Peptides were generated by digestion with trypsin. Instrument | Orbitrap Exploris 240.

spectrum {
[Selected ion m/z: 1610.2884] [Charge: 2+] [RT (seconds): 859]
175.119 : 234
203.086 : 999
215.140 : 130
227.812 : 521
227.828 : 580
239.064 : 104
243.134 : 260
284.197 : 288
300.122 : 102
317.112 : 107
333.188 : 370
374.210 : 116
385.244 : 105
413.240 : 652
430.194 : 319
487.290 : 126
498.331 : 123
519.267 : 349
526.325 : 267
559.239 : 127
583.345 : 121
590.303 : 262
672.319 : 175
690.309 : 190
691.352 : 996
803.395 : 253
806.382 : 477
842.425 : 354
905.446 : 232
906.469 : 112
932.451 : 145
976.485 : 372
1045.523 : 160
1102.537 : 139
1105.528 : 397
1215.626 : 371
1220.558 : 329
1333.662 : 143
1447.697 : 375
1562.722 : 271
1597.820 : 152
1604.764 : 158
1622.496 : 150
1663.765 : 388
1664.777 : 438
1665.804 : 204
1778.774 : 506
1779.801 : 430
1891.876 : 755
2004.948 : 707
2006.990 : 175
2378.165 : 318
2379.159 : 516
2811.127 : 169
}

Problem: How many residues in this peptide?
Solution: 30 residues in total.

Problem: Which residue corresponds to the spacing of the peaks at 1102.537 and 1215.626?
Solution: A difference of 113.089 is observed; it matches leucine or isoleucine (L/I), residue mass 113.084.

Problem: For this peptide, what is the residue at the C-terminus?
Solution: That is arginine (R).

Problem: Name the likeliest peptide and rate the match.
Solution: AVLELGGSDPYIILDTDNLDEAVDTAWGTR
P(correct): 99%

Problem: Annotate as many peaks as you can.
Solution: 691.35 -> y6+, 1891.88 -> y17+, 2004.95 -> y18+, 413.24 -> b4+, 2379.16 -> y21+ iso1, 1778.77 -> y16+, 806.38 -> y7+, 1664.78 -> y15+ iso1, 1105.53 -> y10+, 1663.77 -> y15+, 1447.70 -> y13+, 976.49 -> y9+, 1215.63 -> b12+, 333.19 -> y3+, 842.43 -> b9+, 519.27 -> y4+, 1220.56 -> y11+, 2378.17 -> y21+, 284.20 -> b3+, 1562.72 -> y14+, 526.33 -> b5+, 590.30 -> y5+, 243.13 -> internal-LE, 175.12 -> y1+, 905.45 -> y8+, 1102.54 -> b11+, 215.14 -> internal-LE-CO, 487.29 -> internal-PYII, 498.33 -> a5+, 583.35 -> b6+, 374.21 -> internal-PYI, 317.11 -> internal-GGSD, 385.24 -> a4+